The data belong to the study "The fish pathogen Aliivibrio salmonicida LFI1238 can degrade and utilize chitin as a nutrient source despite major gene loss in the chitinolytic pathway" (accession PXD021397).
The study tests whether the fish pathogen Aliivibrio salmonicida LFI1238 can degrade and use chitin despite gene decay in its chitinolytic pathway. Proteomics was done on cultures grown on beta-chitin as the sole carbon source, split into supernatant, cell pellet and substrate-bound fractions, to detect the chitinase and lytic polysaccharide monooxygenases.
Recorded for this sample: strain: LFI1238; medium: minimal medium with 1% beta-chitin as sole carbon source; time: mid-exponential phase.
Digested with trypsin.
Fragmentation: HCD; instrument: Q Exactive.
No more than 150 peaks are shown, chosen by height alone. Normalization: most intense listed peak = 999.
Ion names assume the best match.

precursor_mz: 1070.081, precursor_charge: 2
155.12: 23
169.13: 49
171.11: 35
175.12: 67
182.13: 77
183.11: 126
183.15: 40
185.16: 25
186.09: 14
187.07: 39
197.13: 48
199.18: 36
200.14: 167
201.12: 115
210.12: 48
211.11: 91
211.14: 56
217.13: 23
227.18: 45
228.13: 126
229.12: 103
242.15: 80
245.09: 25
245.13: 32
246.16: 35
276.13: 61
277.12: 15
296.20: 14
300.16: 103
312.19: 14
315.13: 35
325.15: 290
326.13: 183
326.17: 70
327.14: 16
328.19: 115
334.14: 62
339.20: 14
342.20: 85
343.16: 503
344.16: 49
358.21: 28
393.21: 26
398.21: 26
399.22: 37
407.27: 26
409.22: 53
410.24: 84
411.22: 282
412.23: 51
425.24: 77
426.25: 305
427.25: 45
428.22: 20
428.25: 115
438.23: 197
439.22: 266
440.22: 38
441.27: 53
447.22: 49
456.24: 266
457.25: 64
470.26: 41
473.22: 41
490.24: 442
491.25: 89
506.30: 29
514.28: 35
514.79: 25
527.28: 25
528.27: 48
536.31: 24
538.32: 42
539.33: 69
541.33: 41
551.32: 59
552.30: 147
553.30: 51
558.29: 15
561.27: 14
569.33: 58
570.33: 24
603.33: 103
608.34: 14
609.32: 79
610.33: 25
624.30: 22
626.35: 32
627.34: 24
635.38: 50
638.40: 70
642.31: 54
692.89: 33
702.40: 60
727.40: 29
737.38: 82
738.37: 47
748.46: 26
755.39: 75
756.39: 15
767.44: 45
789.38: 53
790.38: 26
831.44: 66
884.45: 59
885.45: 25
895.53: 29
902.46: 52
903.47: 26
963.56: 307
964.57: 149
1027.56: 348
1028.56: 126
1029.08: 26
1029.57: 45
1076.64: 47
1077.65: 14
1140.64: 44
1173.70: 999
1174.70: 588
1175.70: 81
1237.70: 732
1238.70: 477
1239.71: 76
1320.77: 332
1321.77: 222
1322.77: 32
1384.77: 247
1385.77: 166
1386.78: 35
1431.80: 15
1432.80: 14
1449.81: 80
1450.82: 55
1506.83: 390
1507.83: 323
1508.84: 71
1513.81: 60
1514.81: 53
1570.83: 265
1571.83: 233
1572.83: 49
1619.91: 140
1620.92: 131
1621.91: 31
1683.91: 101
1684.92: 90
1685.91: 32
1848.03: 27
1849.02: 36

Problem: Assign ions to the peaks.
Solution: y1 (175.12), y2 (246.16), y4 (490.24), y5 (603.33), y6 (702.40), y7 (831.44), y9 (1027.56), y9²⁺ (514.28), y10 (1140.64), y11 (1237.70), y12 (1384.77), y12²⁺ (692.89), y13 (1513.81), y14 (1570.83), y15 (1683.91), b2 (228.13), b3 (343.16), b4 (456.24), b5 (569.33), b6 (626.35), b7 (755.39), b8 (902.46), y4-CH4SO (426.25), y4-NH3 (473.22), y5-CH4SO (539.33), y6-CH4SO (638.40), y7-CH4SO (767.44), y9-CH4SO (963.56), y10-CH4SO (1076.64), y11-CH4SO (1173.70), y12-CH4SO (1320.77), y13-CH4SO (1449.81), y14-CH4SO (1506.83), y15-CH4SO (1619.91), y17-CH4SO (1848.03), b2-H2O (210.12), b2-NH3 (211.11), b3-H2O (325.15), b3-NH3 (326.13), b4-H2O (438.23), b4-NH3 (439.22), b5-H2O (551.32), b5-NH3 (552.30), b6-H2O (608.34), b6-NH3 (609.32), b7-H2O (737.38), b7-NH3 (738.37), b8-H2O (884.45), a2 (200.14), a4 (428.25), a5 (541.33), a7 (727.40), internal PV-CO (169.13), internal LG (171.11), internal PL-CO (183.15), internal GE (187.07), internal PV (197.13), internal IL-CO (199.18), internal DI-CO (201.12), internal PL (211.14), internal FP-CO (217.13), internal IL (227.18), internal DI (229.12), internal PM[Oxidation] (245.09), internal FP (245.13), internal EF (277.12), internal LGE (300.16), internal PVE (326.17), internal VDI (328.19), internal GEF (334.14), internal DIL (342.20), internal FPL (358.21), internal DILG (399.22), internal PLPV (407.27), internal PVEV (425.24), internal VDIL (441.27), internal LGEF (447.22), internal VIPM[Oxidation] (457.25), internal PLPVE (536.31), internal PVEVI (538.32), internal PLPVEV (635.38), b3-NH3 isotope (327.14), b3 isotope (344.16), y4-CH4SO isotope (427.25), b4-NH3 isotope (440.22), y4 isotope (491.25), y9²⁺ isotope (514.79), b5-NH3 isotope (553.30), b5 isotope (570.33), b6-NH3 isotope (610.33), b7 isotope (756.39), b8-H2O isotope (885.45), b8 isotope (903.47), y9-CH4SO isotope (964.57), y9 isotope (1028.56), y10-CH4SO isotope (1077.65), y11-CH4SO isotope (1174.70), y11-CH4SO 2nd isotope (1175.70), y11 isotope (1238.70), y11 2nd isotope (1239.71), y12-CH4SO isotope (1321.77), y12-CH4SO 2nd isotope (1322.77), y12 isotope (1385.77), y12 2nd isotope (1386.78), y13-CH4SO isotope (1450.82), y14-CH4SO isotope (1507.83), y14-CH4SO 2nd isotope (1508.84), y13 isotope (1514.81), y14 isotope (1571.83), y14 2nd isotope (1572.83), y15-CH4SO isotope (1620.92), y15-CH4SO 2nd isotope (1621.91), y15 isotope (1684.92), y15 2nd isotope (1685.91), y17-CH4SO isotope (1849.02)

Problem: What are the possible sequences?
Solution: QVDILGEFPLPVEVIPM[Oxidation]AR - near certain